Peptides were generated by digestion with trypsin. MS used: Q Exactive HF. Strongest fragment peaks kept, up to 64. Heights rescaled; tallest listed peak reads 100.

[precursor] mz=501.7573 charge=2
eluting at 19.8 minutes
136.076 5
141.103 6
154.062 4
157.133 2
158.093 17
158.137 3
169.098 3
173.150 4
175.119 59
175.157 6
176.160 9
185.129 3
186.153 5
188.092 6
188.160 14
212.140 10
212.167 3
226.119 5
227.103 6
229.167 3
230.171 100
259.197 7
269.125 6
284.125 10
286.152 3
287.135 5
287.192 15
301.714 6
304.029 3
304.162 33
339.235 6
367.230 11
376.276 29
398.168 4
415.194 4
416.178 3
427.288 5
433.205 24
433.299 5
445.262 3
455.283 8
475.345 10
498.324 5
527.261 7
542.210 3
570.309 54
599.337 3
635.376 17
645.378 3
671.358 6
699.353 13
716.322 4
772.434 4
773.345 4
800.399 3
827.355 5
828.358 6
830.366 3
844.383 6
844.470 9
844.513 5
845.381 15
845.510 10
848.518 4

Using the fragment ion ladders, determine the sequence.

Neutral mass 1001.500 Da (precursor m/z 501.7573, 2+).

y ladder, read from the C-terminal end, beginning with water plus a proton (19.018):
y1 175.119: +156.101 = R
y2 304.162: +129.043 = E
y3 433.205: +129.043 = E
y ion 716.322: +283.117 = possibly P + W
Delta (MH+ - last y): 286.19 = G with the terminal +229.16

Beginning at a proton (1.007), read the b ions from the N-terminus:
b1 287.192: +286.185 = G with the terminal +229.16
b3 455.283: +168.091 = possibly A + P
b4 570.309: +115.026 = D
b5 699.353: +129.044 = E
Last b ion to MH+ minus water: 285.14 = possibly E + R, or V + W

Together the steps give [TMT6plex]-G[168.091 Da]DEER, with each open stretch written as its mass.

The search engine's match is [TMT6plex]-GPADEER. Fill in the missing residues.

Gap 168.091 -> PA (168.090)
Total: 1001.498 Da calculated, 1001.500 Da from the precursor.

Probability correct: 0.95
Ion assignments:
mz,ion
230.17,intact tag
175.12,y1
570.31,b4
304.16,y2
433.21,y3
158.09,y1-NH3
287.19,b1
699.35,b5
284.13,internal-PAD
455.28,b3
259.20,a1
671.36,a5
427.29,a3
287.14,y2-NH3
415.19,y3-H2O
716.32,y6
286.15,y2-H2O
542.21,internal-PADEE
416.18,y3-NH3